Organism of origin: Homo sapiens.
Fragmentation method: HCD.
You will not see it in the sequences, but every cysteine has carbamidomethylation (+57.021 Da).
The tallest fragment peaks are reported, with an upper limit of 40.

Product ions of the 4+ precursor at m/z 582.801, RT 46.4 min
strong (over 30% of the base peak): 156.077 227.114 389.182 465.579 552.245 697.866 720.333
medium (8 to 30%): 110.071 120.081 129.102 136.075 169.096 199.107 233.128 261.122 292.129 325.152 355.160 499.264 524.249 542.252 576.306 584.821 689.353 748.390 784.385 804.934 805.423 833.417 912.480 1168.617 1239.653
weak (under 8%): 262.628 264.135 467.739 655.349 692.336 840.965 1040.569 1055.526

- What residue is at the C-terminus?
  Histidine, i.e. H.

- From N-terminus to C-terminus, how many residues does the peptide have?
  20 residues long.

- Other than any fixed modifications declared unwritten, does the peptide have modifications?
  Negative.

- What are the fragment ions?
  - y1, 156.077
- y2, 227.114
- y5, 542.252
- y6, 655.349
- y7, 784.385
- y8, 912.480
- y9, 1040.569
- y10, 1168.617
- y10^2+, 584.821
- y12^2+, 697.866
- y12^3+, 465.579
- y13^2+, 748.390
- y13^3+, 499.264
- y14^2+, 804.934
- b2, 261.122
- b3, 389.182
- b4, 552.245
- b6, 720.333
- b7, 833.417
- y5-H2O, 524.249
- y5-H2O^2+, 262.628
- y10-NH3^2+, 576.306
- y12-NH3^2+, 689.353
- a2, 233.128
- a6, 692.336
- a7, 805.423
- int(PA), 169.096
- int(TP), 199.107
- int(YQ-CO), 264.135
- int(YQ), 292.129
- int(PEQ), 355.160
- immonium H, 110.071
- immonium Y, 136.075

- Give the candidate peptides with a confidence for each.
  1. PYQYPALTPEQKKELSDIAH: 99%

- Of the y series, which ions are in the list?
  y1, y2, y5, y6, y7, y8, y9, y10, y12, y13 and y14.

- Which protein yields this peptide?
  Fructose-bisphosphate aldolase A (ALDOA, P04075), residues 2 to 21.

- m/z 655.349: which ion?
  What appears at m/z 655.349 is y6, namely the last 6 residues (LSDIAH), charge 1+.

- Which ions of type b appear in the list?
  b2, b3, b4, b6 and b7.